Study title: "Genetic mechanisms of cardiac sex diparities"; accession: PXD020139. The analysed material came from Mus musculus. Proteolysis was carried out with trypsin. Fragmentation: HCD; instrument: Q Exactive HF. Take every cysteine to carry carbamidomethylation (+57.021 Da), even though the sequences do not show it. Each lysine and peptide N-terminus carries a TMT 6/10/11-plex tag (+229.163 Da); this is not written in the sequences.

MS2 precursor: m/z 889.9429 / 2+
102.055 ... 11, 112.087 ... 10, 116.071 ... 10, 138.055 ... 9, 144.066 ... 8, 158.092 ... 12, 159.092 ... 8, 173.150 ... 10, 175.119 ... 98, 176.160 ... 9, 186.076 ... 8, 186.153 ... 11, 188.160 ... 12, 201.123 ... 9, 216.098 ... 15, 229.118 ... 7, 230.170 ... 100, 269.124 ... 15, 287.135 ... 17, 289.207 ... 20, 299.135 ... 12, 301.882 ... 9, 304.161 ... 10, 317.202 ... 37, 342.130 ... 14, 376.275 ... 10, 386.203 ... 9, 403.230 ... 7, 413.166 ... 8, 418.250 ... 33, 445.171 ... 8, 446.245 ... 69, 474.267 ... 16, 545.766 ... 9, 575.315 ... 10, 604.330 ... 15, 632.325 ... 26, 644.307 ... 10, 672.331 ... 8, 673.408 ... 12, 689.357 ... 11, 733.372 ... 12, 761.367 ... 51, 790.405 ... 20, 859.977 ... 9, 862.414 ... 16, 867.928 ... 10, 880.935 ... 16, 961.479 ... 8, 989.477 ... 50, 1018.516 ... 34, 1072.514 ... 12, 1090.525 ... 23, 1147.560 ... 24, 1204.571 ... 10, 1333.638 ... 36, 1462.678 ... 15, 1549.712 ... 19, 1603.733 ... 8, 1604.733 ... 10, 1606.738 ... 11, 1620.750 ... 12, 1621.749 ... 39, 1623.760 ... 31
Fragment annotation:
y1 +R: 175.119
y2 +E: 304.161
y3 +V: 403.230
y4 +A: 474.267
y5 +T: 575.315
y6 +N: 689.357
y7 +T: 790.405
y9 +EV: 1018.516
y10 +E: 1147.560
y11 +W: 1333.638
y12 +E: 1462.678
b1 +S: 317.202
b2 +E: 446.245
b3 +W: 632.325
b4 +E: 761.367
b6 +EV: 989.477
b7 +T: 1090.525
b8 +N: 1204.571
y1-NH3: 158.092
y2-NH3: 287.135
y3-NH3: 386.203
y6-NH3: 672.331
b7-H2O: 1072.514
a1: 289.207
a2: 418.250
a3: 604.330
a4: 733.372
a6: 961.479
precursor-H2O 2+: 880.935
int VT: 201.123
int TN: 216.098
int EV: 229.118
int EWE: 445.171
Imm-E: 102.055
Imm-R-NH3: 112.087
Imm-W: 159.092
cleaved tag: 230.170
Peptide candidates:
1. SEWEEVTNTAVER [firm]
Modified residues: only the fixed ones | Monoisotopic mass: 1777.8685 Da | Precursor error: +1.5 ppm | Explained intensity: 72% | Protein match: Titin (Ttn, A2ASS6) | Observed mass: 1777.871 Da | Residues the ladder does not order: E5-V6